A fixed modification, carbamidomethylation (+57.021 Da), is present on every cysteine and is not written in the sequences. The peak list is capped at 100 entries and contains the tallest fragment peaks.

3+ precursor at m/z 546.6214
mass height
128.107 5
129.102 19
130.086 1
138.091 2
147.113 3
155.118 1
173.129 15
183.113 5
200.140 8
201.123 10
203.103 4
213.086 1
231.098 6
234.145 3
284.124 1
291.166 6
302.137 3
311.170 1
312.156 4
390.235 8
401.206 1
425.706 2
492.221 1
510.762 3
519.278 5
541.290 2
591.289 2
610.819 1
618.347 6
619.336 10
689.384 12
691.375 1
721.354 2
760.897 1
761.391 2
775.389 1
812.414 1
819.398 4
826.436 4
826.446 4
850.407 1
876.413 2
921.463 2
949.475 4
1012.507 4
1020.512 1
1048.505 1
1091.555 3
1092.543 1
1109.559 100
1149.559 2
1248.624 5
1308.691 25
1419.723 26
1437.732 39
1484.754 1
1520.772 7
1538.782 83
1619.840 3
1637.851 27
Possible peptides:
1. VTEAKPGEHAVEVGSK (0.99)
Modifications: none
Calculated monoisotopic mass: 1636.8420 Da
Matched intensity: 93%
Bonds covered: 14 of 15
Taxon: Trichoplusia ni
Observed mass: 1636.842 Da
Residues the ladder does not order: G7-E8
Interpreted peaks:
  129.102 y1-H2O
  130.086 y1-NH3
  147.113 y1
  173.129 a2
  183.113 b2-H2O
  200.140 internal-AK
  201.123 b2
  203.103 internal-TE-CO
  213.086 internal-TE-H2O
  231.098 internal-TE
  234.145 y2
  284.124 internal-PGE
  291.166 y3
  302.137 internal-TEA
  312.156 b3-H2O
  390.235 y4
  401.206 b4
  492.221 internal-PGEHA
  510.762 b10²⁺
  519.278 y5
  591.289 internal-PGEHAV
  610.819 y12-NH3²⁺
  618.347 y6
  619.336 y12²⁺
  689.384 y7
  760.897 y15-H2O²⁺
  761.391 y15-H2O²⁺ 13C
  812.414 b8
  826.446 y8
  949.475 b9
  1012.507 y10
  1020.512 b10
  1091.555 y11-H2O
  1092.543 y11-NH3
  1109.559 y11
  1248.624 b12
  1308.691 y13
  1419.723 y14-H2O
  1437.732 y14
  1520.772 y15-H2O
  1538.782 y15
  1637.851 parent

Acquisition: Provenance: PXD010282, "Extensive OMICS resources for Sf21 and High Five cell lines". Organisms in this study: Spodoptera frugiperda and Trichoplusia ni. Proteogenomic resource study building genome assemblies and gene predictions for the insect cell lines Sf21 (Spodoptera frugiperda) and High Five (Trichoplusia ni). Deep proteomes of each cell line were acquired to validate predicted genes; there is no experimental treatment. Sample details: strain: High Five; material: cells; extract: tryptic peptides, high pH reversed-phase prefractionated; method: MaxQuant Andromeda peak list, HCD FTMS. The enzyme used for digestion was trypsin. Fragment m/z values are singly charged equivalents where a charge could be assigned, and as recorded otherwise.